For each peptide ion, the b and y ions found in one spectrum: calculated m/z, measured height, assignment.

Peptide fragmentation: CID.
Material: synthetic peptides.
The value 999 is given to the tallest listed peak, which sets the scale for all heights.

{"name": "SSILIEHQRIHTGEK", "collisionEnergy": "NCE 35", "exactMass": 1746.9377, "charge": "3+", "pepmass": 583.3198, "mz_values": [175.071, 288.155, 401.239, 420.738, 434.225, 484.767, 514.324, 532.796, 553.297, 571.283, 617.818, 657.867, 674.360, 684.367, 708.391, 730.902, 736.902, 780.425, 787.444, 801.423, 830.960, 908.484], "intensity_values": [10, 60, 60, 10, 20, 100, 30, 30, 140, 160, 300, 40, 739, 10, 10, 999, 20, 20, 370, 210, 40, 20], "ann": ["b2", "b3", "b4", "y7^2", "y4", "y8^2", "b5", "b9^2", "y9^2", "y5", "y10^2", "b11^2", "y11^2", "y6", "b12^2", "y12^2", "b13^2", "b7", "y13^2", "b14^2", "y14^2", "b8"]}

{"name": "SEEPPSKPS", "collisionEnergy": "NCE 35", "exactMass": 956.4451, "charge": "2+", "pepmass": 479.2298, "mz_values": [203.103, 217.082, 258.145, 306.671, 331.198, 346.124, 371.193, 418.230, 426.709, 443.177, 515.282, 540.230, 612.335, 627.262, 741.378, 755.357], "intensity_values": [120, 380, 130, 120, 50, 519, 120, 30, 40, 40, 100, 10, 999, 40, 190, 140], "ann": ["y2", "b2", "y5^2", "y6^2", "y3", "b3", "y7^2", "y4", "b8^2", "b4", "y5", "b5", "y6", "b6", "y7", "b7"]}

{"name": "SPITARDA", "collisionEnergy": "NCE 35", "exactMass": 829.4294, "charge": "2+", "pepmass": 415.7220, "mz_values": [185.092, 205.082, 298.176, 313.685, 323.680, 361.183, 371.198, 372.206, 399.224, 432.220, 470.261, 533.268, 626.362, 646.352], "intensity_values": [160, 20, 220, 30, 280, 80, 120, 390, 130, 400, 20, 999, 40, 420], "ann": ["b2", "y2", "b3", "b6^2", "y6^2", "y3", "b7^2", "y7^2", "b4", "y4", "b5", "y5", "b6", "y6"]}

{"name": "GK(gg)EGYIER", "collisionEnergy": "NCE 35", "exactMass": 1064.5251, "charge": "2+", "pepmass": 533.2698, "mz_values": [175.119, 243.619, 300.167, 304.162, 381.693, 417.246, 429.209, 486.231, 504.759, 580.309, 637.330, 649.294, 762.378, 766.373, 891.421], "intensity_values": [50, 40, 250, 140, 20, 230, 330, 40, 280, 90, 629, 120, 110, 999, 90], "ann": ["y1", "b4^2", "b2", "y2", "b6^2", "y3", "b3", "b4", "y7^2", "y4", "y5", "b5", "b6", "y6", "b7"]}

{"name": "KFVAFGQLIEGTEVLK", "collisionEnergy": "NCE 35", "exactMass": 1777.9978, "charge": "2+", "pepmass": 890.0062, "mz_values": [260.197, 276.171, 359.265, 375.239, 446.276, 488.308, 501.298, 565.327, 567.321, 589.356, 593.345, 595.832, 646.377, 650.366, 667.372, 702.890, 710.877, 752.424, 760.411, 775.420, 778.425, 816.953, 825.959, 1001.588, 1004.593, 1129.646, 1133.635, 1186.668, 1190.657, 1291.704, 1333.736, 1404.773, 1420.747, 1503.842, 1519.816, 1632.900, 1650.910], "intensity_values": [20, 40, 90, 100, 210, 90, 10, 60, 20, 50, 360, 30, 549, 110, 60, 50, 60, 40, 110, 569, 200, 100, 290, 420, 440, 180, 380, 999, 60, 90, 609, 529, 180, 260, 200, 190, 140], "ann": ["y2", "b2", "y3", "b3", "b4", "y4", "y9^2", "y10^2", "b10^2", "y5", "b5", "b11^2", "y6", "b6", "y12^2", "y13^2", "b13^2", "y14^2", "b14^2", "y7", "b7", "b15^2", "y15^2", "y9", "b9", "y10", "b10", "y11", "b11", "b12", "y12", "y13", "b13", "y14", "b14", "b15", "y15"]}

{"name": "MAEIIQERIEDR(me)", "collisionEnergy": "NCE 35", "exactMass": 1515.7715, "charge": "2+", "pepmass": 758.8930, "mz_values": [304.162, 332.127, 416.220, 433.204, 445.212, 480.249, 536.791, 546.288, 558.296, 593.333, 607.316, 657.854, 664.829, 686.354, 693.373, 702.389, 815.397, 831.432, 959.490, 971.498, 1072.575, 1084.582, 1185.659, 1213.625, 1328.651], "intensity_values": [420, 210, 20, 50, 140, 30, 120, 110, 100, 549, 10, 70, 20, 60, 70, 150, 60, 20, 20, 70, 20, 70, 60, 799, 999], "ann": ["y2", "b3", "y6^2", "y3", "b4", "y7^2", "y8^2", "y4", "b5", "y9^2", "b10^2", "y10^2", "b11^2", "b6", "y11^2", "y5", "b7", "y6", "y7", "b8", "y8", "b9", "y9", "b10", "b11"]}